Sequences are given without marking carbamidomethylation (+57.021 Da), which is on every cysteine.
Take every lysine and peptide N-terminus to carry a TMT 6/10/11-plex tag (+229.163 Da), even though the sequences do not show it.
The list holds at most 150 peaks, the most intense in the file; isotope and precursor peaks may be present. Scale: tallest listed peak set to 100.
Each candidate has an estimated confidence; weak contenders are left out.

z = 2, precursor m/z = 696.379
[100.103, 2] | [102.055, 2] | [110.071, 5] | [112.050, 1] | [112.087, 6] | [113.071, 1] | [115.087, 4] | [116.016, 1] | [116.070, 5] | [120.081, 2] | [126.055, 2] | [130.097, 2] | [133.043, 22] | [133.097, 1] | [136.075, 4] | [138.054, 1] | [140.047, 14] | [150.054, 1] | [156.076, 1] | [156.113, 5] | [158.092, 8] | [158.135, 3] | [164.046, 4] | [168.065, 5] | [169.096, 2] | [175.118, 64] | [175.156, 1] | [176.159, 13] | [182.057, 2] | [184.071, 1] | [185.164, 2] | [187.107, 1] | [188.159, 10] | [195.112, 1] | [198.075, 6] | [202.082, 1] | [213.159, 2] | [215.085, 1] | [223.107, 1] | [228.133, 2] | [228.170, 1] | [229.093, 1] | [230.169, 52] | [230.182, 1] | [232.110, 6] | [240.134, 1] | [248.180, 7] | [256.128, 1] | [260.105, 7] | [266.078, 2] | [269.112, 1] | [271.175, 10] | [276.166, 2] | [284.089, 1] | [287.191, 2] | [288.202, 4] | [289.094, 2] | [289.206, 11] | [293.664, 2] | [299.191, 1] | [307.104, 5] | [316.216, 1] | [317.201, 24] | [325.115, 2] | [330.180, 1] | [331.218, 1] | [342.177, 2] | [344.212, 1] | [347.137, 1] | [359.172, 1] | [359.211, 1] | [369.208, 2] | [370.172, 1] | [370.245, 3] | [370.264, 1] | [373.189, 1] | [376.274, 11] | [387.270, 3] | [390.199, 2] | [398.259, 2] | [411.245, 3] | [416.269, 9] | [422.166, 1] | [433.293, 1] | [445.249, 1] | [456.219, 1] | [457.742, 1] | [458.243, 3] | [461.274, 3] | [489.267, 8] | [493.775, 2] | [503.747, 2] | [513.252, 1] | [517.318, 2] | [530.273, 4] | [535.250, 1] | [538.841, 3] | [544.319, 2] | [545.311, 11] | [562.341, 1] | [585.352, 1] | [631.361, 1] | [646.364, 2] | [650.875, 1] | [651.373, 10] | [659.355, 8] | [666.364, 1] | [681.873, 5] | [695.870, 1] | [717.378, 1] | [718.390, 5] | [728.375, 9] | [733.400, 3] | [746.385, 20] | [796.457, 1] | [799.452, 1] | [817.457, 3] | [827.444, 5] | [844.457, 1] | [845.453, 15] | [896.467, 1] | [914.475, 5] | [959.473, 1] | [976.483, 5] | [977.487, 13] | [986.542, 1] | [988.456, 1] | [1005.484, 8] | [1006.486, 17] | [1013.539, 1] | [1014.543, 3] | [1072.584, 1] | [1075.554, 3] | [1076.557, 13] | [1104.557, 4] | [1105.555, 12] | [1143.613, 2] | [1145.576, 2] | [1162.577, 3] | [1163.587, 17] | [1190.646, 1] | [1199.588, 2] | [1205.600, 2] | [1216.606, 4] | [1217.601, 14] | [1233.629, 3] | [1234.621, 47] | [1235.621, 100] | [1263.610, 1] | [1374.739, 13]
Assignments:
* 175.118 = y1
* 288.202 = y2
* 387.270 = y3
* 646.364 = y5
* 733.400 = y6
* 976.483 = y8
* 1075.554 = y9
* 317.201 = b1
* 416.269 = b2
* 545.311 = b3
* 659.355 = b4
* 746.385 = b5
* 845.453 = b6
* 1005.484 = b7
* 1104.557 = b8
* 158.092 = y1-NH3
* 271.175 = y2-NH3
* 370.245 = y3-NH3
* 530.273 = y4-NH3
* 398.259 = b2-H2O
* 728.375 = b5-H2O
* 827.444 = b6-H2O
* 988.456 = b7-NH3
* 289.206 = a1
* 517.318 = a3
* 631.361 = a4
* 718.390 = a5
* 817.457 = a6
* 977.487 = a7
* 1076.557 = a8
* 347.137 = internal SVC
* 359.172 = internal VCV
* 373.189 = internal CVL
* 102.055 = imm E
* 112.087 = imm R-NH3
* 133.043 = imm C(cam)
* 230.169 = whole tag
Best hit: SVENSVCVLR
Confidence in the match: 0.99
PTMs: only the fixed ones
Monoisotopic mass: 1390.7441 Da
Bonds covered: 9 of 9
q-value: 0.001
Protein match: Uncharacterized protein (NEMVEDRAFT_v1g50978, A7S9K2)
Residues: 213-222
Precursor neutral mass: 1390.743 Da

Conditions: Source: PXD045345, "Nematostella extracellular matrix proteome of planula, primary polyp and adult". Organism(s): Nematostella vectensis. Protease used: trypsin. Instrument for these spectra: Q Exactive.